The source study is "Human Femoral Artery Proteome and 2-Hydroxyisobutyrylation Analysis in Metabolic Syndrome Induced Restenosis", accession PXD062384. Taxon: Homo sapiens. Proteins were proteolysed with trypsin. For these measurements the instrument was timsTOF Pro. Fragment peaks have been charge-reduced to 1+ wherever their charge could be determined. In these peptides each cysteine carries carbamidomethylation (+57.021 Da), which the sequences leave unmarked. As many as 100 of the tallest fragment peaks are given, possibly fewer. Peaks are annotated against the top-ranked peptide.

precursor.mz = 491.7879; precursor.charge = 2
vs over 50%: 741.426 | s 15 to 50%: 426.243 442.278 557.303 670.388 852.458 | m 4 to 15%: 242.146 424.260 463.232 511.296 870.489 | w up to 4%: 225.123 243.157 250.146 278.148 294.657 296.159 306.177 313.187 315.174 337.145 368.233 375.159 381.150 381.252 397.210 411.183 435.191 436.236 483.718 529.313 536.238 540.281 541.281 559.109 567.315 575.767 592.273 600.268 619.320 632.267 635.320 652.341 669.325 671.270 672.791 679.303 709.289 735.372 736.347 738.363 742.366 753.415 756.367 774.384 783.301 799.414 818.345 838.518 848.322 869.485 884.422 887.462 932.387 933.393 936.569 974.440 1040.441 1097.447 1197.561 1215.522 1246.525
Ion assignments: 442.278 y(4), 557.303 y(5), 670.388 y(6), 741.426 y(7), 869.485 y(8), 313.187 b(3), 368.233 y(3)-17, 540.281 y(5)-17, 852.458 y(8)-17, 225.123 b(2)-17, 296.159 b(3)-17
Top candidate: IQALN(+0.98)GPLR - near certain, 99%
Mods: deamidation on N5
Mass error: +0.5 ppm
Explained intensity: 55%
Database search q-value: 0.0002
From protein: Tenascin (TNC, P24821)
Protein's organism: Homo sapiens
Neutral mass: 981.561 Da